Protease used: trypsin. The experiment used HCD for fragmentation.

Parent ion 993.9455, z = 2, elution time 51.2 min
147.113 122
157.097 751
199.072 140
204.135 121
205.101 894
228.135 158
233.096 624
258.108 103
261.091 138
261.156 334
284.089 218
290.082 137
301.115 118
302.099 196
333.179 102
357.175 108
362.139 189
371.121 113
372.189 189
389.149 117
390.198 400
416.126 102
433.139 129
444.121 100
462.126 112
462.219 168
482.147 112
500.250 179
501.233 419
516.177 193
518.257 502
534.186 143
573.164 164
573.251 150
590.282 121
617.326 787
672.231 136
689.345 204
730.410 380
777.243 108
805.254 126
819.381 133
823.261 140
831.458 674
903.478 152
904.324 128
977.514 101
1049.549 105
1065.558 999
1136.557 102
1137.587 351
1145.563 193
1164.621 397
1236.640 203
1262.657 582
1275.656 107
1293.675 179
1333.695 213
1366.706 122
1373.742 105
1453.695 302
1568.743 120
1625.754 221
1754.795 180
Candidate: TMEGDC(cam)EVAYTIVQEGGK 0.99
Modified residues: carbamidomethylation on C6
Precursor error: +2.7 ppm
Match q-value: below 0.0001
Precursor neutral mass: 1985.876 Da
Peak assignments: 147.113 y1, 204.135 y2, 261.156 y3, 390.198 y4, 518.257 y5, 617.326 y6, 730.410 y7, 831.458 y8, 1065.558 y10, 1164.621 y11, 1293.675 y12, 1453.695 y13, 1568.743 y14, 1625.754 y15, 1754.795 y16, 233.096 b2, 362.139 b3, 534.186 b5, 823.261 b7, 372.189 y4-H2O, 500.250 y5-H2O, 501.233 y5-NH3, 1275.656 y12-H2O, 516.177 b5-H2O, 805.254 b7-H2O, 904.324 b8-H2O, 205.101 a2, 228.135 internal VQ, 258.108 internal QE, 261.091 internal ME, 284.089 internal EGD-H2O, 290.082 internal C(cam)E, 302.099 internal EGD, 357.175 internal VQE, 389.149 internal C(cam)EV, 433.139 internal MEGD, 462.126 internal EGDC(cam)